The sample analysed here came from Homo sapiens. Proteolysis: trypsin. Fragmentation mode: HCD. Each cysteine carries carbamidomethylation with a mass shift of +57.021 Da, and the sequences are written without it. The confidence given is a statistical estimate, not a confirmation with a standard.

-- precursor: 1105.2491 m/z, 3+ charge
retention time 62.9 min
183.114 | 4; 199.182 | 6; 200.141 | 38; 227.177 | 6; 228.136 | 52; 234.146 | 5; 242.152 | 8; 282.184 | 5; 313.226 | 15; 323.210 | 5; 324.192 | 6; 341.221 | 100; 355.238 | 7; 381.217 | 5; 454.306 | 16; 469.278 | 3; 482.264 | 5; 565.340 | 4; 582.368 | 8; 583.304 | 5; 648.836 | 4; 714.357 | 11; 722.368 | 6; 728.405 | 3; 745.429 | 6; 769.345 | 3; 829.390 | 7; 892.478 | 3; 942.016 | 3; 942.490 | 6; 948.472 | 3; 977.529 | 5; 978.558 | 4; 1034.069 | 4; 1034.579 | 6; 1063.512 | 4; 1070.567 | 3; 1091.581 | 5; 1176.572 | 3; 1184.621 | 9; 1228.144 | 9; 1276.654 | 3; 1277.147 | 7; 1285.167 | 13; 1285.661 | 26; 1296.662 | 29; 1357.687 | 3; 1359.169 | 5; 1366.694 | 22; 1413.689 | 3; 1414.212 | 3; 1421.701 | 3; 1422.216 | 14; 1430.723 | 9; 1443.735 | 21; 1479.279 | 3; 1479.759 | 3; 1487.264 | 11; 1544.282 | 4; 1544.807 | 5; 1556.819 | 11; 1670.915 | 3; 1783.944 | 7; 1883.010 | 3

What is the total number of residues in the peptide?
The peptide is 29 residues long.

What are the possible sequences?
NLLLQYNSGEDLAVNIIFPEKIDMTTFSK (99%)

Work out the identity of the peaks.
199.182 int LL-CO, 200.141 a2, 227.177 int LL, 228.136 b2, 234.146 y2, 242.152 int LQ, 313.226 a3, 323.210 b3-H2O, 324.192 b3-NH3, 341.221 b3, 355.238 int LLQ, 381.217 y3, 454.306 b4, 482.264 y4, 565.340 b5-NH3, 582.368 b5, 648.836 y11++, 714.357 y6, 722.368 y12++, 728.405 b6-NH3, 745.429 b6, 829.390 y7, 892.478 y15++, 942.016 y16++, 977.529 y17++, 1034.069 y18++, 1034.579 y18++ iso1, 1070.567 y9, 1091.581 y19++, 1184.621 y21++, 1228.144 y22++, 1276.654 y23-NH3++, 1277.147 y23-NH3++ iso1, 1285.167 y23++, 1285.661 y23++ iso1, 1296.662 y11, 1357.687 b24-NH3++, 1366.694 y24++, 1421.701 y25-H2O++, 1422.216 y25-NH3++, 1430.723 y25++, 1443.735 y12, 1487.264 y26++, 1556.819 y13, 1783.944 y15, 1883.010 y16

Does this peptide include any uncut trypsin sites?
1: after K21.